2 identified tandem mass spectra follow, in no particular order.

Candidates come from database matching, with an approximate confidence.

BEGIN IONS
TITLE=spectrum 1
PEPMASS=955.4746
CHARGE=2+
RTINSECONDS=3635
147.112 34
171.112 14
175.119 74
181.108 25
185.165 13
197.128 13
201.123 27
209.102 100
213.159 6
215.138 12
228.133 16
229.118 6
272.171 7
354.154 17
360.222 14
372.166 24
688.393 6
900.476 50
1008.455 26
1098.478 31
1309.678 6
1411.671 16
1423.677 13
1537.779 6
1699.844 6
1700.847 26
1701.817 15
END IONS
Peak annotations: y1 = 147.112, y3 = 360.222, y6 = 688.393, y8 = 900.476, y12 = 1423.677, b2 = 209.102, b3 = 372.166, b8 = 1008.455, b3-H2O = 354.154, a2 = 181.108, internal LD-CO = 201.123, internal QV = 228.133, internal LD = 229.118
Best candidate: HAYLDFNFPDTQVNVK picked at isotope +2
Probability correct: 90%
Calculated monoisotopic mass: 1906.9214 Da
Intensity explained: 59%
Stretches of unproven order: H1-A2, D5-F8, P9-D10, T11-V13, N14-V15

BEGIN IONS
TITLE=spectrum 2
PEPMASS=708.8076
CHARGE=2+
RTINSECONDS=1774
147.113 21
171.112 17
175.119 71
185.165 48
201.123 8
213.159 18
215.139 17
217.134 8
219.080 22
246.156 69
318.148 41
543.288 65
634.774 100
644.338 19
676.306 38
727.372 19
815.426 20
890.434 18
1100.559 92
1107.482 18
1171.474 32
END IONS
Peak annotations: y1 = 175.119, y2 = 246.156, y5 = 543.288, y6 = 644.338, y11++ = 634.774, y7-CH4SO = 727.372, y8-CH4SO = 890.434, y10-CH4SO = 1107.482, a2 = 217.134, p-CH4SO++ = 676.306
Best candidate: FPGC[+57.0215]YM[+15.9949]TPAEAR picked at isotope +1
Probability correct: 98%
Calculated monoisotopic mass: 1414.6010 Da
Intensity explained: 56%
Stretches of unproven order: P2-M6, P8-E10

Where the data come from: The digestion used trypsin. Measured on Q Exactive HF.